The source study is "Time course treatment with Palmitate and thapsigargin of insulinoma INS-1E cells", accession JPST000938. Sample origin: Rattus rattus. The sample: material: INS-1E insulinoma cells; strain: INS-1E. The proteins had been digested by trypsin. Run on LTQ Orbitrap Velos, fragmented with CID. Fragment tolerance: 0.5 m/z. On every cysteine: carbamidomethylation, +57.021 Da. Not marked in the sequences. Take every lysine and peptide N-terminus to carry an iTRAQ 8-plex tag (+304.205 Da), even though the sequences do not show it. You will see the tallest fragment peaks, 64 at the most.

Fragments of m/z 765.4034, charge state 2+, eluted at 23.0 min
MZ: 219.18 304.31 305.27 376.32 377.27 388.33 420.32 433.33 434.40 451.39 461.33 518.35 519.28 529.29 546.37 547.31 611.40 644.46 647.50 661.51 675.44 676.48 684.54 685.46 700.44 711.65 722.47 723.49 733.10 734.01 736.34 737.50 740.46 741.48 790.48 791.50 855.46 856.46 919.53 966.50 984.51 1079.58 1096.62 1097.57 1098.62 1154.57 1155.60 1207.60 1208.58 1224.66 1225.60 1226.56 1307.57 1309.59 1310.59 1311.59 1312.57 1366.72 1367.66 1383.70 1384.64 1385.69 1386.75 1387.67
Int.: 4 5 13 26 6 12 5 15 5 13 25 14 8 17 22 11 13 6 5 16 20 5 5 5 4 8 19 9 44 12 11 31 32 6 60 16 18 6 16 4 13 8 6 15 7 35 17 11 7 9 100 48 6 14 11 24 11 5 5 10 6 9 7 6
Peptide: AGLEDECK
Certainty: 0.99
Alternative assignments: none
Modified residues: only the fixed ones
Explained intensity: 44%
Observed mass: 1528.792 Da
Stretches of unproven order: none
Annotated peaks: 376.32 is b1+; 377.27 is b1+ 13C; 433.33 is b2+; 451.39 is y1+; 518.35 is a3+; 546.37 is b3+; 611.40 is y2+; 647.50 is a4+; 675.44 is b4+; 676.48 is b4+ 13C; 722.47 is y3-H2O+; 723.49 is y3-H2O+ 13C; 740.46 is y3+; 741.48 is y3+ 13C; 790.48 is b5+; 791.50 is b5+ 13C; 855.46 is y4+; 856.46 is y4+ 13C; 919.53 is b6+; 966.50 is y5-H2O+; 984.51 is y5+; 1079.58 is b7+; 1097.57 is y6+; 1098.62 is y6+ 13C; 1154.57 is y7+; 1155.60 is y7+ 13C